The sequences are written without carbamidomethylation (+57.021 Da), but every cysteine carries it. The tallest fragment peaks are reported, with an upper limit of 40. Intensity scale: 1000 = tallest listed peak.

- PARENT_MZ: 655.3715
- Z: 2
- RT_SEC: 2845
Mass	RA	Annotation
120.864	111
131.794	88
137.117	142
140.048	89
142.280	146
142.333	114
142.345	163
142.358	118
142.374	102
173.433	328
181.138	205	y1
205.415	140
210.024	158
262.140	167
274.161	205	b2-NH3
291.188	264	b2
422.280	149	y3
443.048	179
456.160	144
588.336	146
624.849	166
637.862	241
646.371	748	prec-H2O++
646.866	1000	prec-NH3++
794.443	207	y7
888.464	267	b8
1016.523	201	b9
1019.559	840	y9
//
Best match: QR[Label:13C(6)]PQATAEQIR[Label:13C(6)], 99%
Mods: a heavy SILAC label on R2 and a heavy SILAC label on R11
Calculated monoisotopic mass: 1308.7301 Da
Error: -1.3 ppm
Explained intensity: 60%
Protein: Ubiquitin-associated protein 2-like (UBAP2L, Q14157)
Measured neutral mass: 1308.728 Da

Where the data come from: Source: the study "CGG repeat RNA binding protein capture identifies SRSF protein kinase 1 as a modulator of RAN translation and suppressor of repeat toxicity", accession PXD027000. The sample originates from Homo sapiens. Sample details: strain: HEK293T; material: cells; extract: FLAG pull-down of PP7-tagged RNA. Proteins were digested with trypsin. Setup: Orbitrap Fusion, HCD.